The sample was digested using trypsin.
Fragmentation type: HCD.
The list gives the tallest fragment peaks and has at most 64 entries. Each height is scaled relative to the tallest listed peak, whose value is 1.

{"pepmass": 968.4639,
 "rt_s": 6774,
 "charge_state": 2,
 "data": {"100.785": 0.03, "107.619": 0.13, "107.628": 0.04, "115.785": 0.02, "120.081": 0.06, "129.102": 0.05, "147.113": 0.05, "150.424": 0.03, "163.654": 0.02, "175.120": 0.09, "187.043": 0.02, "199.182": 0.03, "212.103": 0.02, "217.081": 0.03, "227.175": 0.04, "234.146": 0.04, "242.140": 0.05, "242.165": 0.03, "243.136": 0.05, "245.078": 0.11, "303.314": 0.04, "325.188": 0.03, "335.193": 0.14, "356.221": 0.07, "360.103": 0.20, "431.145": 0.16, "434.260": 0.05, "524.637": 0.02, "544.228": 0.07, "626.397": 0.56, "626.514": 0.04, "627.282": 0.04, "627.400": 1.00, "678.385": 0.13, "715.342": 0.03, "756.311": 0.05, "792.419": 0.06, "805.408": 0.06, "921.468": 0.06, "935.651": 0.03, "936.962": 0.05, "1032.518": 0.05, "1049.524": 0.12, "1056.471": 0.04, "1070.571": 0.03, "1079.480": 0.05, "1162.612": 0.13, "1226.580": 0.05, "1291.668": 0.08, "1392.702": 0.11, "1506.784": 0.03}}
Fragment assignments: 147.113 [y1 +K]; 234.146 [y2 +S]; 335.193 [y3 +T]; 434.260 [y4 +V]; 678.385 [y6 +PF]; 792.419 [y7 +N]; 921.468 [y8 +E]; 1049.524 [y9 +Q]; 1162.612 [y10 +I]; 1291.668 [y11 +E]; 1392.702 [y12 +T]; 245.078 [b2 +DE]; 360.103 [b3 +D]; 431.145 [b4 +A]; 544.228 [b5 +L]; 129.102 [y1-18]; 1032.518 [y9-17]; 756.311 [b7-18]; 217.081 [a2]; 120.081 [immonium F]
Proposed sequence: DEDALTEIQENPFVTSK, 99%
PTMs: none; Formula: C83H130N20O33; Precursor error: +1.2 ppm; Bonds covered: 14 of 16; Observed mass: 1934.913 Da; Order taken from the database: D1-E2, P12-F13